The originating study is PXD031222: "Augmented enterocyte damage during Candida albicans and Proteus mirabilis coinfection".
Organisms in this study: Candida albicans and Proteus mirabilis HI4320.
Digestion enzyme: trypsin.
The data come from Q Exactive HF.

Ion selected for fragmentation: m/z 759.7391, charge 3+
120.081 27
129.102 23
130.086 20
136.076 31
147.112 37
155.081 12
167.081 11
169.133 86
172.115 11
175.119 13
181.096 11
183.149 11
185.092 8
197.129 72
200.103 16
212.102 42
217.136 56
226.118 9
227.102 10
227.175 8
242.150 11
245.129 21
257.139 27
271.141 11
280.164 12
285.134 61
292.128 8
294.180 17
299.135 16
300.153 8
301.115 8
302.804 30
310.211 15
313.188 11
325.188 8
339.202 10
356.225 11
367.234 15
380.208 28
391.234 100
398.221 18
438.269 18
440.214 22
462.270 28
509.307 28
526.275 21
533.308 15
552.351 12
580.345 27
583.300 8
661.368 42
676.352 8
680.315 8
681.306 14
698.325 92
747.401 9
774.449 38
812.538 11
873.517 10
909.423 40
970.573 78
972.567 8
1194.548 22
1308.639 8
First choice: HFIQGDPNLDGLPVLGAAAPFK
P(correct): 99%
Modified residues: none | Molecular formula: C106H161N27O29 | Calculated mass: 2276.1954 Da | Intensity explained: 75% | Backbone bonds with an ion: 16 of 21 | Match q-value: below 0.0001 | Protein: 2',3'-cyclic-nucleotide 2'-phosphodiesterase/3'-nucleotidase (cpdB, B4F2Y1) | Neutral mass: 2276.195 Da | Order taken from the database: H1-F2, P7-N8, L9-G11, G16-A17
Identified fragments:
120.08 → imm(F)
129.10 → y1-H2O
130.09 → y1-NH3
147.11 → y1
169.13 → internal PV-CO
197.13 → internal PV
200.10 → internal GAA
212.10 → internal PN
242.15 → internal IQ
245.13 → internal PF
257.14 → a2
271.14 → internal GAAA
285.13 → b2
294.18 → y2
301.12 → internal QGD
310.21 → internal LPV
313.19 → internal LGAA
325.19 → internal PNL
367.23 → internal GLPV
380.21 → b3-H2O
391.23 → y3
398.22 → b3
438.27 → internal PVLGA
440.21 → internal DPNL
462.27 → y4
509.31 → internal PVLGAA
526.28 → b4
533.31 → y5
583.30 → b5
661.37 → y7
680.32 → b6-H2O
698.33 → b6
774.45 → y8
873.52 → y9
909.42 → b8
970.57 → y10
1194.55 → b11